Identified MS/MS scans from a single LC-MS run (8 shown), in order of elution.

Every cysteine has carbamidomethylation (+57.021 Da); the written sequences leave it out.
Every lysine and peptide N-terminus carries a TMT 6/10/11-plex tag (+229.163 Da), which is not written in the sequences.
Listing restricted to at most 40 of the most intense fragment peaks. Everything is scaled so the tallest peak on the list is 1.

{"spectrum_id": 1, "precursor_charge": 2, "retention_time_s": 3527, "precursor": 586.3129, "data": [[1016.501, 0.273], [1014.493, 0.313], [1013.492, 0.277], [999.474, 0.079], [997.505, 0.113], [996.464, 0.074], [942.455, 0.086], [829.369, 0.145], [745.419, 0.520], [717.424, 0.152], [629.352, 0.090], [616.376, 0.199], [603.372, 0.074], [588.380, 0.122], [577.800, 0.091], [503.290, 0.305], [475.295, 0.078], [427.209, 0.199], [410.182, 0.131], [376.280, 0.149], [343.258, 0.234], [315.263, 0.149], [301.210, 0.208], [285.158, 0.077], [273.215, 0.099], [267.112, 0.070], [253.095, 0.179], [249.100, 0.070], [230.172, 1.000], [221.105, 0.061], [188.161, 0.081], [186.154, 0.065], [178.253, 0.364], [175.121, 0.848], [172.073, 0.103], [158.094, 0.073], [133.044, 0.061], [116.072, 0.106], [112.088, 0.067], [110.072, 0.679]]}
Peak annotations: 175.12 y1 | 427.21 y3 | 829.37 y6 | 343.26 b1 | 503.29 b2 | 616.38 b3 | 745.42 b4 | 997.51 b6 | 158.09 y1-NH3 | 410.18 y3-NH3 | 315.26 a1 | 475.30 a2 | 588.38 a3 | 717.42 a4 | 577.80 p-NH3++ | 249.10 int EH-H2O | 253.10 int HD | 267.11 int EH | 110.07 imm H | 112.09 imm R-NH3 | 133.04 imm C(cam) | 230.17 whole tag
Call: LCLEHDR (confidence 0.95)

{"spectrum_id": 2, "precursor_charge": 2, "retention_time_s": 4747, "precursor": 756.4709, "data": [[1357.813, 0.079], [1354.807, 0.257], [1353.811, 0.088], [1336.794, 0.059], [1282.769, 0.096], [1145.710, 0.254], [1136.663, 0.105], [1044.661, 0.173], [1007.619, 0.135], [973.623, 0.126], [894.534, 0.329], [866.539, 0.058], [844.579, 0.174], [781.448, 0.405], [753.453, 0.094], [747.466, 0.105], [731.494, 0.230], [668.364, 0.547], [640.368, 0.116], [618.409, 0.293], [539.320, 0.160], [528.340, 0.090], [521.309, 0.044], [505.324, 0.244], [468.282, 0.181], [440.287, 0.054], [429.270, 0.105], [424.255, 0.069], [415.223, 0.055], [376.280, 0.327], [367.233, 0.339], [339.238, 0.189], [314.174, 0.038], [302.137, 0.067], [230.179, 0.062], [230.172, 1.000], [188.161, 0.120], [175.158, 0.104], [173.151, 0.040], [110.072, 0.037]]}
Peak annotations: 376.28 y1 | 505.32 y2 | 618.41 y3 | 731.49 y4 | 844.58 y5 | 973.62 y6 | 1044.66 y7 | 1145.71 y8 | 367.23 b1 | 468.28 b2 | 539.32 b3 | 668.36 b4 | 781.45 b5 | 894.53 b6 | 1007.62 b7 | 1136.66 b8 | 521.31 b3-H2O | 339.24 a1 | 440.29 a2 | 640.37 a4 | 753.45 a5 | 866.54 a6 | 747.47 p-H2O++ | 302.14 int TAE | 314.17 int AEL | 415.22 int TAEL | 110.07 imm H | 230.17 whole tag
Call: HTAELLLEK (confidence 0.99)

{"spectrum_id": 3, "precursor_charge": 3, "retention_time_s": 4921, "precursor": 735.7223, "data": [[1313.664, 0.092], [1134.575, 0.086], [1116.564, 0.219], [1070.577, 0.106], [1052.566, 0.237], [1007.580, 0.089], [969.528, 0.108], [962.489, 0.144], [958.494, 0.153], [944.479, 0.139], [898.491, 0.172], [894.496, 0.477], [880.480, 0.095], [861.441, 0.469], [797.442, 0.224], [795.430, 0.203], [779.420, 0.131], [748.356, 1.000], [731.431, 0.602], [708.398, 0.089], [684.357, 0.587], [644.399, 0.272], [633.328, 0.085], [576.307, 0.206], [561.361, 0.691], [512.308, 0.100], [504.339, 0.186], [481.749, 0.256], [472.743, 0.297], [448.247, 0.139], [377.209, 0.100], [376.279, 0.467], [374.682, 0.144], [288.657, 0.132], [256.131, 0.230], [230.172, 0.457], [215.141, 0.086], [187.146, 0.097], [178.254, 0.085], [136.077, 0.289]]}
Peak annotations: 376.28 y1 | 504.34 y2 | 561.36 y3 | 708.40 y4 | 795.43 y5 | 958.49 y6 | 377.21 b1 | 448.25 b2 | 576.31 b3 | 633.33 b4 | 748.36 b5 | 861.44 b6 | 962.49 b7 | 1134.58 b9 | 644.40 y4-CH4SO | 731.43 y5-CH4SO | 894.50 y6-CH4SO | 1007.58 y7-CH4SO | 512.31 b3-CH4SO | 684.36 b5-CH4SO | 797.44 b6-CH4SO | 898.49 b7-CH4SO | 944.48 b7-H2O | 969.53 b8-CH4SO | 1070.58 b9-CH4SO | 1116.56 b9-H2O | 187.15 int LT-CO | 215.14 int LT | 136.08 imm Y | 230.17 whole tag
Call: M(+15.99)AQGDLTATLYSM(+15.99)GQK (confidence 0.99)

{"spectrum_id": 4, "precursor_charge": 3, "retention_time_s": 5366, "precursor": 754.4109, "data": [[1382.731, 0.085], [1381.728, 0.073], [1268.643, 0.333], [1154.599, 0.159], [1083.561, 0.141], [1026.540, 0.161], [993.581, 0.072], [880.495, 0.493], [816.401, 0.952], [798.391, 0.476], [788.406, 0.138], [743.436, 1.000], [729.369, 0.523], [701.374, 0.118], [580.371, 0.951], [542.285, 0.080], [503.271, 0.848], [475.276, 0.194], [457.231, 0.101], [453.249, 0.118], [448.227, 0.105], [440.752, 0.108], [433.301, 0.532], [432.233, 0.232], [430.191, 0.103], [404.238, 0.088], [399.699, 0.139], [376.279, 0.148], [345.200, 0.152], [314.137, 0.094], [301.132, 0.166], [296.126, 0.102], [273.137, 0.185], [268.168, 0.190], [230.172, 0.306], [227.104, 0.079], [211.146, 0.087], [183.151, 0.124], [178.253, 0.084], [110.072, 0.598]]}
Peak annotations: 376.28 y1 | 433.30 y2 | 580.37 y3 | 743.44 y4 | 880.50 y5 | 440.75 y5++ | 993.58 y6 | 345.20 b1 | 432.23 b2 | 503.27 b3 | 729.37 b5 | 816.40 b6 | 1026.54 b8 | 1083.56 b9 | 1154.60 b10 | 1268.64 b11 | 1381.73 b12 | 798.39 b6-H2O | 404.24 a2 | 475.28 a3 | 701.37 a5 | 788.41 a6 | 183.15 int PL-CO | 211.15 int PL | 227.10 int PE | 268.17 int PLG | 273.14 int HY-CO | 296.13 int PES-H2O | 301.13 int HY | 314.14 int PES | 453.25 int PLGAN | 110.07 imm H | 230.17 whole tag | 1382.73 b12 isotope
Call: DSAPESPLGANIHYFGK (confidence 0.99)

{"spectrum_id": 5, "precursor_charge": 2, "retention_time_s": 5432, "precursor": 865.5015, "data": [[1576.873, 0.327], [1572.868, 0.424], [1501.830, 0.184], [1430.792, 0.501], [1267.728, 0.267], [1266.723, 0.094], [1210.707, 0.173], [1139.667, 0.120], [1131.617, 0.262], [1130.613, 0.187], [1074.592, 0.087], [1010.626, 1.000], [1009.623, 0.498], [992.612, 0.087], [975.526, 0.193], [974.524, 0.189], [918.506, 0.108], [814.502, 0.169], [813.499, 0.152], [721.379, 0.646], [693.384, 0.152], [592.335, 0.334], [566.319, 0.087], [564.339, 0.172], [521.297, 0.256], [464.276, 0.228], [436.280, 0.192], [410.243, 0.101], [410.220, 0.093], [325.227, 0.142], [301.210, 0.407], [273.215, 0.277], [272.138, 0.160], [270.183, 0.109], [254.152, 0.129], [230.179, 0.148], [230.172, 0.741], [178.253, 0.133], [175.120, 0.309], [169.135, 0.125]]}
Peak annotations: 175.12 y1 | 813.50 y8 | 1009.62 y10 | 1266.72 y13 | 301.21 b1 | 464.28 b2 | 521.30 b3 | 592.34 b4 | 721.38 b5 | 974.52 b8 | 1130.61 b10 | 272.14 y2-NH3 | 273.22 a1 | 436.28 a2 | 564.34 a4 | 693.38 a5 | 254.15 int PVG | 270.18 int GVL | 410.24 int PVGVG | 230.17 whole tag | 975.53 b8 isotope | 1131.62 b10 isotope
Call: AYGAEPVGVGVLVNR (confidence 0.99)

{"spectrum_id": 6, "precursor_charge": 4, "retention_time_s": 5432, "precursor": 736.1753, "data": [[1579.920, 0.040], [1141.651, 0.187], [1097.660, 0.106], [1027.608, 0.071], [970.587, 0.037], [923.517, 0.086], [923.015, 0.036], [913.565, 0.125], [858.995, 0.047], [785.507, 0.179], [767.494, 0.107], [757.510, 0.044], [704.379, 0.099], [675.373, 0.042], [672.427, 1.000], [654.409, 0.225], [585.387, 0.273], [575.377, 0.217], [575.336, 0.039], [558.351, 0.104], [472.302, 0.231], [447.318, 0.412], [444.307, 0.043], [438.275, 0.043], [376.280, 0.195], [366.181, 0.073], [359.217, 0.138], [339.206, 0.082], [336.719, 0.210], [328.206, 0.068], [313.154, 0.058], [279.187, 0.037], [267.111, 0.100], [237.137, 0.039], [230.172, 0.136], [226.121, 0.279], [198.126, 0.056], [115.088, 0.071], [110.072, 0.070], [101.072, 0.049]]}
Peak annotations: 376.28 y1 | 447.32 y2 | 575.38 y3 | 672.43 y4 | 336.72 y4++ | 1097.66 y8 | 359.22 b1 | 472.30 b2 | 585.39 b3 | 785.51 b5 | 913.57 b6 | 970.59 b7 | 1027.61 b8 | 1141.65 b9 | 923.02 b15++ | 558.35 y3-NH3 | 328.21 y4-NH3++ | 654.41 b4-H2O | 767.49 b5-H2O | 444.31 a2 | 757.51 a5 | 198.13 int PQ-CO | 226.12 int PQ | 237.14 int VH | 267.11 int HE | 313.15 int PSQ | 339.21 int PQI | 366.18 int VHE | 438.28 int PQIV | 575.34 int PQIVH | 704.38 int PQIVHE | 101.07 imm Q | 110.07 imm H | 230.17 whole tag
Call: ELISIQGGNPQIVHEPSQLPQAK (confidence 0.98)

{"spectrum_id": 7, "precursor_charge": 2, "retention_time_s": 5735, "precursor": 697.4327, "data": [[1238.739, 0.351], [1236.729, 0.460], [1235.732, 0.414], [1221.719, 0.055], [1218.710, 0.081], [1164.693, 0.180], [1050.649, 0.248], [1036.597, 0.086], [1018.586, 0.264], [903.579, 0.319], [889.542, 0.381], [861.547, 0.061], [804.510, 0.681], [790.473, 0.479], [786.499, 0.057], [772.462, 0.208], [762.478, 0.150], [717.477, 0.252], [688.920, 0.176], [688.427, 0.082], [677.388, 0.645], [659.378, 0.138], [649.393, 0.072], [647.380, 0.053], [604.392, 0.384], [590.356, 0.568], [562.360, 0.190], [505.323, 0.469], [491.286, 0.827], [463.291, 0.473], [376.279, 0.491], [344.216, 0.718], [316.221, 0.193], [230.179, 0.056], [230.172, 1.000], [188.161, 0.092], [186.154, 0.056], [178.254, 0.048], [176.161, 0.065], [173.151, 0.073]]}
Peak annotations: 376.28 y1 | 505.32 y2 | 604.39 y3 | 717.48 y4 | 804.51 y5 | 903.58 y6 | 1050.65 y7 | 344.22 b1 | 491.29 b2 | 590.36 b3 | 677.39 b4 | 790.47 b5 | 889.54 b6 | 1018.59 b7 | 786.50 y5-H2O | 659.38 b4-H2O | 772.46 b5-H2O | 316.22 a1 | 463.29 a2 | 562.36 a3 | 649.39 a4 | 762.48 a5 | 861.55 a6 | 688.43 p-H2O++ | 688.92 p-NH3++ | 230.17 whole tag
Call: NFVSLVEK (confidence 0.99)

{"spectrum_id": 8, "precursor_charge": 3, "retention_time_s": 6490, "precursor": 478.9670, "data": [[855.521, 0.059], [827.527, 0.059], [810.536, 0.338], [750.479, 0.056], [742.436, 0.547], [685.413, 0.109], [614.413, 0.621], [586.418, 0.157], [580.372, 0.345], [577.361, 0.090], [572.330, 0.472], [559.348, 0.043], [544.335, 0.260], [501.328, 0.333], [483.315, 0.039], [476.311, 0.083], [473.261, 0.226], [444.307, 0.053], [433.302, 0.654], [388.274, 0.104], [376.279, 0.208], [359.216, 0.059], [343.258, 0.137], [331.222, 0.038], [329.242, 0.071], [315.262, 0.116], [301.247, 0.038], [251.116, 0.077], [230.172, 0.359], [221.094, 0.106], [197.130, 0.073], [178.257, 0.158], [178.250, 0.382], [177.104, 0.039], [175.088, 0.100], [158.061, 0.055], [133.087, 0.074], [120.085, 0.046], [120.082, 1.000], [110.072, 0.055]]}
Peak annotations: 376.28 y1 | 433.30 y2 | 580.37 y3 | 750.48 y5 | 359.22 b1 | 473.26 b3 | 572.33 b4 | 685.41 b5 | 742.44 b6 | 855.52 b7 | 331.22 a1 | 544.34 a4 | 827.53 a7 | 120.08 imm F | 230.17 whole tag
Call: EGGVLGLFGK (confidence 0.99)

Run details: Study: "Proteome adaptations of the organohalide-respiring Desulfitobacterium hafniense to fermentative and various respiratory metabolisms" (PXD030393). This one is from Desulfitobacterium hafniense DCB-2. Sample details: strain: DCB-2; material: cells; extract: OFF-Gel peptide fraction; fraction: 05. Digestion: trypsin. The mass spectrometer used was Orbitrap Fusion Lumos, with HCD as the fragmentation method.